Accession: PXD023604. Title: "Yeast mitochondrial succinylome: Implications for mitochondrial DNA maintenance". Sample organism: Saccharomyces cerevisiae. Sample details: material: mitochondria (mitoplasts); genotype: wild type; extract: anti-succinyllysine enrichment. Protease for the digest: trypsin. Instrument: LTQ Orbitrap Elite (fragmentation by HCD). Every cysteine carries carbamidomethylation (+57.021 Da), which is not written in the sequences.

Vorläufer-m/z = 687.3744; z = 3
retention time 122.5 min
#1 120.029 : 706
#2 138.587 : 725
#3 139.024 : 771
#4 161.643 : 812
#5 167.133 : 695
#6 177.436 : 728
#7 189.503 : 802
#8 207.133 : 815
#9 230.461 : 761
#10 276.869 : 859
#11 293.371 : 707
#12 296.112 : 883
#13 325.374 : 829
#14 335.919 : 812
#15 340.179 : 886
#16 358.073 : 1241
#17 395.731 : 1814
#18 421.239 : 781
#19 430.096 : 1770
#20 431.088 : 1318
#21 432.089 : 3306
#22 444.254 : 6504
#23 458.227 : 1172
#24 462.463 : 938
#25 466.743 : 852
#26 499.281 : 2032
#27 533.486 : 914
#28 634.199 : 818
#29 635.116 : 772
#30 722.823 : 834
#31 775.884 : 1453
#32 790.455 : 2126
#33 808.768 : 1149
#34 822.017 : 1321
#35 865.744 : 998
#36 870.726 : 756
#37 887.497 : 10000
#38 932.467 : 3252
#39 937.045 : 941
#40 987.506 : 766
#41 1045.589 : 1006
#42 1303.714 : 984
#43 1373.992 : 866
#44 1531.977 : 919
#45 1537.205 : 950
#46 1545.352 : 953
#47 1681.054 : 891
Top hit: QIYLK[Succinyl]EGLQPPTVAQFK, tentative
Identified fragments: 790.455 y7, 395.731 y7++, 887.497 y8, 444.254 y8++, 932.467 b7, 466.743 b7++, 499.281 y9-H2O++, 458.227 b7-NH3++